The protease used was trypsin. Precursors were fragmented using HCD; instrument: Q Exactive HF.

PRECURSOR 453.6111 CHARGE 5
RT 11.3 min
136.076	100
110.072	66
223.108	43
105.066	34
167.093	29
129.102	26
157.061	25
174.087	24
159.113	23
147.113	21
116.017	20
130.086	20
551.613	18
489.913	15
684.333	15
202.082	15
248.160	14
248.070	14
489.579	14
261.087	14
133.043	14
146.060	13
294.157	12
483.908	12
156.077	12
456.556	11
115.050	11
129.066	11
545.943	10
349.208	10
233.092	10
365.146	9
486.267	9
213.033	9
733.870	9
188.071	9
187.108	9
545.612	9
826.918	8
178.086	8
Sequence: NSYSC(cam)SVVHEGLH(cam)NHHTTK (outside chance); NSYSC(cam)SVVHEGLHNH(cam)HTTK (outside chance); NSYSC(cam)SVVH(cam)EGLHNHHTTK (outside chance); NSYSC(cam)SVVHE(cam)GLHNHHTTK (outside chance)
The doubt is over which residue is modified.
Peaks accounted for (first sequence): imm(H) at 110.07, y1-H2O at 129.10, y1-NH3 at 130.09, imm(C(cam)) at 133.04, imm(Y) at 136.08, y1 at 147.11, internal SV-CO at 159.11, a2 at 174.09, internal SV at 187.11, b2 at 202.08, internal SC(cam) at 248.07, y2 at 248.16, y3 at 349.21, b3 at 365.15, y11(3+) at 456.56, y4 at 486.27, y12(3+) at 489.58, y12(3+) M+1 at 489.91, y14(3+) at 551.61, y11(2+) at 684.33, y12(2+) at 733.87, y14(2+) at 826.92